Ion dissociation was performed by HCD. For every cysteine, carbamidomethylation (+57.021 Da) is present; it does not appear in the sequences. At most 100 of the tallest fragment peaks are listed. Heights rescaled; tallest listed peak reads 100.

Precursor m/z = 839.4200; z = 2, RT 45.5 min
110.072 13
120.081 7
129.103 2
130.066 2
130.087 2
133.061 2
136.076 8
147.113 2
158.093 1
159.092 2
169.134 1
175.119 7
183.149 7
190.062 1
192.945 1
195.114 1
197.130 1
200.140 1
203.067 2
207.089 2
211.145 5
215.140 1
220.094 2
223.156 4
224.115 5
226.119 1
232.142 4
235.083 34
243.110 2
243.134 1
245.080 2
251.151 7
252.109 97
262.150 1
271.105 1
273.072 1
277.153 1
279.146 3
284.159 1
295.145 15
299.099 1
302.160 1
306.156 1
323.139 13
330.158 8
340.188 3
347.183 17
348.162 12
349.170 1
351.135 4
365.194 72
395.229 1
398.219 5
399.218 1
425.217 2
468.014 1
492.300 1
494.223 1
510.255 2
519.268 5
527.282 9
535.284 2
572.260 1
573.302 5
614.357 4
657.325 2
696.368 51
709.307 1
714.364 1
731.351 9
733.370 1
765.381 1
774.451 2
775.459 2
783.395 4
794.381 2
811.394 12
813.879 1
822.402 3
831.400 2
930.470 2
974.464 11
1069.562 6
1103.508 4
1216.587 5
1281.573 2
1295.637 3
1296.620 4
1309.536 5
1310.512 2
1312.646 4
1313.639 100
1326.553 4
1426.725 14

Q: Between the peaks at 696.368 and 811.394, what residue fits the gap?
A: For a gap of 115.026, the match is asparagine (N) with deamidation, with residue mass 115.027.

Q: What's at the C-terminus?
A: Arginine, R.

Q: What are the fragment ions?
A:
  175.119 y1 +R
  262.150 y2 +S
  425.217 y3 +Y
  696.368 y6 +SAL
  811.394 y7 +N[+0.9840]
  974.464 y8 +Y
  1103.508 y9 +E
  1216.587 y10 +L
  1313.639 y11 +P
  657.325 y11 2+
  1426.725 y12 +L
  252.109 b2 +NH
  365.194 b3 +L
  158.093 y1-NH3
  1295.637 y11-H2O
  1296.620 y11-NH3
  235.083 b2-NH3
  347.183 b3-H2O
  224.115 a2
  183.149 internal LP-CO
  203.067 internal N[+0.9840]S
  211.145 internal LP
  215.140 internal LE-CO
  223.156 internal HL-CO
  243.134 internal LE
  251.151 internal HL
  277.153 internal LY
  340.188 internal PLE
  110.072 imm H
  136.076 imm Y

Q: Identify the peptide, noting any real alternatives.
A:
1. NHLPLEYN[+0.9840]SALYSR: high

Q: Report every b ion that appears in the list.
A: b2 and b3.